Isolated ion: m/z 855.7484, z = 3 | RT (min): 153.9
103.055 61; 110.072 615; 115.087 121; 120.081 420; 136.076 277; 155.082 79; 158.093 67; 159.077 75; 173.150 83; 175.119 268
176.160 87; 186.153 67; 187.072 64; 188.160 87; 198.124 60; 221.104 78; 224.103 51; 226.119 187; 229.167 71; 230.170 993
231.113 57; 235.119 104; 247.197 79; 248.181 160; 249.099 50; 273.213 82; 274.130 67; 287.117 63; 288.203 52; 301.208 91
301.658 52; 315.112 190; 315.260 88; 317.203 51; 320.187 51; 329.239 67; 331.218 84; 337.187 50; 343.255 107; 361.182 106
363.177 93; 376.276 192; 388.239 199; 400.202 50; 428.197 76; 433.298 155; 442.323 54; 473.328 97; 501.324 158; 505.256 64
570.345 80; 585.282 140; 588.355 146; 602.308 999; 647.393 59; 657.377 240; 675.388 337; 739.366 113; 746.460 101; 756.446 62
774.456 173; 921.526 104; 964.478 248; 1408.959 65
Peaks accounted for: 602.308 y5, 230.170 cleaved tag, 110.072 immonium H, 120.081 immonium F, 675.388 b5, 136.076 immonium Y, 175.119 y1, 964.478 y8, 657.377 b5-H2O, 388.239 b2, 315.112 internal-PGC[+57.0215], 226.119 internal-PQ, 774.456 b6, 501.324 b3, 588.355 b4, 585.282 y5-NH3, 739.366 y6, 235.119 internal-HP, 921.526 b7, 746.460 a6, 473.328 a3, 363.177 internal-PQH, 331.218 b1, 570.345 b4-H2O, 155.082 internal-PG, 428.197 internal-PGC[+57.0215]L, 159.077 internal-TG, 158.093 y1-NH3, 187.072 internal-GE, 505.256 y4, 756.446 b6-H2O, 198.124 internal-PQ-CO, 647.393 a5, 301.658 y5 2+, 288.203 y2
Peptide: [+229.1629]-TGLSSVFTGEYDDPQHPGC[+57.0215]LR (0.99)
Molecular formula: C108[13C]4H170N29[15N]O37S | Theoretical neutral mass: 2564.2168 Da | Precursor mass error: +2.5 ppm | Protein: Uncharacterized protein (EMIHUDRAFT_115614, R1DJ83) | Location: 47-67 | Protein's organism: Emiliania huxleyi | Observed mass: 2564.223 Da

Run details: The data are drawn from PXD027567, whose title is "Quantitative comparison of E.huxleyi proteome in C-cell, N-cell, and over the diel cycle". The sample was prepared from Emiliania huxleyi. The protease used was trypsin. Instrument used: Q Exactive HF. Fragmentation used: HCD.